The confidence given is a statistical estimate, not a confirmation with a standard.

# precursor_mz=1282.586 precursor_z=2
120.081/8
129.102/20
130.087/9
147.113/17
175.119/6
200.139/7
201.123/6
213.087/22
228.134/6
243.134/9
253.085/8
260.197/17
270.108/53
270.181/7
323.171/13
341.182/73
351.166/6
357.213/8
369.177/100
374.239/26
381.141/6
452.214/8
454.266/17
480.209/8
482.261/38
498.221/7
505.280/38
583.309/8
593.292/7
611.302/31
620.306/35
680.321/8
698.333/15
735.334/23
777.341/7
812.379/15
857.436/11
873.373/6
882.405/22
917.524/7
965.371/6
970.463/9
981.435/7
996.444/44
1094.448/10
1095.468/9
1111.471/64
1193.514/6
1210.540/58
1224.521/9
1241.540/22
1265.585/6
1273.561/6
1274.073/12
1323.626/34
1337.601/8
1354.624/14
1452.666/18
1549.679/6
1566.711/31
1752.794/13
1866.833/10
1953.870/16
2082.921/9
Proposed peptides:
* PDGVIESNWNEIVDNFDDMNLK [0.99]
PTMs: none; Chemical formula: C111H166N28O40S; Cleavages seen: 20 of 21; Taxon: Homo sapiens; Observed mass: 2563.157 Da
Ions assigned: 120.081 (imm. F), 129.102 (y1-H2O), 130.087 (y1-NH3), 147.113 (y1), 200.139 (NL-CO internal), 213.087 (b2), 228.134 (NL internal), 243.134 (IE internal), 260.197 (y2), 270.108 (b3), 270.181 (GVI internal), 341.182 (a4), 351.166 (b4-H2O), 357.213 (y3-NH3), 369.177 (b4), 374.239 (y3), 454.266 (a5), 482.261 (b5), 505.280 (y4), 583.309 (a6), 593.292 (b6-H2O), 611.302 (b6), 620.306 (y5), 680.321 (b7-H2O), 698.333 (b7), 735.334 (y6), 812.379 (b8), 882.405 (y7), 981.435 (b9-NH3), 996.444 (y8), 1094.448 (y9-NH3), 1095.468 (b10-NH3), 1111.471 (y9), 1193.514 (y10-NH3), 1210.540 (y10), 1224.521 (b11-NH3), 1241.540 (b11), 1274.073 (precursor-NH3 2+), 1323.626 (y11), 1337.601 (b12-NH3), 1354.624 (b12), 1452.666 (y12), 1549.679 (y13-NH3), 1566.711 (y13), 1752.794 (y14), 1866.833 (y15), 1953.870 (y16), 2082.921 (y17)

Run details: The analysed material came from Homo sapiens. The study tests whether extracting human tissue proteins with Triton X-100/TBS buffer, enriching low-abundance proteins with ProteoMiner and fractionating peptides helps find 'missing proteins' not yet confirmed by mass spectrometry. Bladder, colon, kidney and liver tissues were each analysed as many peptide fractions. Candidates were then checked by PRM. Conditions of this sample: material: bladder tissue; method: LC-MS/MS, Q Exactive HF. Acquired with HCD fragmentation.